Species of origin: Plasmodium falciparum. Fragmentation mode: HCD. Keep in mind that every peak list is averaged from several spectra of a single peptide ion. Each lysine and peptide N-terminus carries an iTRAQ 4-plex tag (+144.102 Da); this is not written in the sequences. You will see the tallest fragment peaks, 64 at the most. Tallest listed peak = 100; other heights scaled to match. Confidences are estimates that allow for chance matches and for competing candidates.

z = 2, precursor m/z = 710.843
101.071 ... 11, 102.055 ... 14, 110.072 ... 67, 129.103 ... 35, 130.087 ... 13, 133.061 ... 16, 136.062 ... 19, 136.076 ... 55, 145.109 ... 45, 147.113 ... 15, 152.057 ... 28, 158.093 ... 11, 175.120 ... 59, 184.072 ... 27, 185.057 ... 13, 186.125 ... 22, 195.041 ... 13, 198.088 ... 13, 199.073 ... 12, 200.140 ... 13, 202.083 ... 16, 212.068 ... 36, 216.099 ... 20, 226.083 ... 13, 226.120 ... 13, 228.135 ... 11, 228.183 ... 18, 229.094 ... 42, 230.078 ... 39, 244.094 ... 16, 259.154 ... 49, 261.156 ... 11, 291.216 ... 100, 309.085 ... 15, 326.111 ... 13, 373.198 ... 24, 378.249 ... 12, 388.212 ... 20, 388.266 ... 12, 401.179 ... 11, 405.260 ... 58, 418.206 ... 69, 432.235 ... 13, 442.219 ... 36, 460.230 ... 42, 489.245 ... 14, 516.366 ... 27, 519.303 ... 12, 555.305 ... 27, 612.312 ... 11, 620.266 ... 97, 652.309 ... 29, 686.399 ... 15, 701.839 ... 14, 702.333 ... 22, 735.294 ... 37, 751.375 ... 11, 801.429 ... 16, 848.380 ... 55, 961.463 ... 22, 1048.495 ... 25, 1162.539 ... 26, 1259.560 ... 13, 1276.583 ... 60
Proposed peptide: NNSIIDSDNER (0.99)
Bond coverage: 8 of 10
From protein: MATH and LRR domain-containing protein PFE0570w (PFE0570w, Q8I3Z1)
Residues: 3070-3080
Protein's organism: Plasmodium falciparum
Residues whose order the peaks leave open: S7-D8, N9-E10
Annotation: 620.266: y5; 418.206: y3; 175.120: y1; 848.380: y7; 259.154: b1; 145.109: whole tag; 460.230: b3; 735.294: y6; 442.219: b3-H2O; 555.305: b4-H2O; 1162.539: y10; 1048.495: y9; 373.198: b2; 702.333: p-NH3++; 961.463: y8; 801.429: b6; 686.399: b5; 701.839: p-H2O++; 102.055: imm(E); 432.235: a3; 401.179: y3-NH3; 158.093: y1-NH3